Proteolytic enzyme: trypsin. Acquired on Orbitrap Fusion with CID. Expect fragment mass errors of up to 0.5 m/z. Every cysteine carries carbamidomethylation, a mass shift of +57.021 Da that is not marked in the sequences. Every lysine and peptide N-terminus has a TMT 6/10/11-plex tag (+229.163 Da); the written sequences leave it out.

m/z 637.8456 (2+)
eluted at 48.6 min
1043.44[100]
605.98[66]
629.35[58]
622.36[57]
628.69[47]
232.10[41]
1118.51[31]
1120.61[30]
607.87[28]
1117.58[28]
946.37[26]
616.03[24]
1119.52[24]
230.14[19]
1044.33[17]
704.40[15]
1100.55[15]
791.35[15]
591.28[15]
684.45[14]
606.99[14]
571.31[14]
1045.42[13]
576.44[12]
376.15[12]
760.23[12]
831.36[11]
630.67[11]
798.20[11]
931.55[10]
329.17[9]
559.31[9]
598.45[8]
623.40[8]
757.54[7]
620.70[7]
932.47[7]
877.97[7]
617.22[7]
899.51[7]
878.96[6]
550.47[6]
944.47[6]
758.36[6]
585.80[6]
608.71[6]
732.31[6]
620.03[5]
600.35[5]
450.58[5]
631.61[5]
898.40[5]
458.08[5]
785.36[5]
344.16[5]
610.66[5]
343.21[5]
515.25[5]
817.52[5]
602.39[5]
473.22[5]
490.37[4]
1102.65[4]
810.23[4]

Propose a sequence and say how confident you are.
VWLYHDGR - 95%

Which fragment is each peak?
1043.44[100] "b6"
605.98[66] "?"
629.35[58] "?"
622.36[57] "?"
628.69[47] "precursor-H2O 2+"
232.10[41] "y2"
1118.51[31] "?"
1120.61[30] "?"
607.87[28] "?"
1117.58[28] "?"
946.37[26] "y7"
616.03[24] "?"
1119.52[24] "?"
230.14[19] "?"
1044.33[17] "b6 iso1"
704.40[15] "?"
1100.55[15] "b7"
791.35[15] "b4"
591.28[15] "?"
684.45[14] "?"
606.99[14] "?"
571.31[14] "?"
1045.42[13] "?"
576.44[12] "?"
376.15[12] "?"
760.23[12] "y6"
831.36[11] "?"
630.67[11] "?"
798.20[11] "?"
931.55[10] "?"
329.17[9] "b1"
559.31[9] "?"
598.45[8] "?"
623.40[8] "?"
757.54[7] "?"
620.70[7] "?"
932.47[7] "?"
877.97[7] "?"
617.22[7] "?"
899.51[7] "?"
878.96[6] "?"
550.47[6] "?"
944.47[6] "?"
758.36[6] "?"
585.80[6] "?"
608.71[6] "?"
732.31[6] "?"
620.03[5] "?"
600.35[5] "a3"
450.58[5] "?"
631.61[5] "?"
898.40[5] "?"
458.08[5] "?"
785.36[5] "?"
344.16[5] "?"
610.66[5] "?"
343.21[5] "?"
515.25[5] "b2"
817.52[5] "?"
602.39[5] "?"
473.22[5] "?"
490.37[4] "?"
1102.65[4] "?"
810.23[4] "?"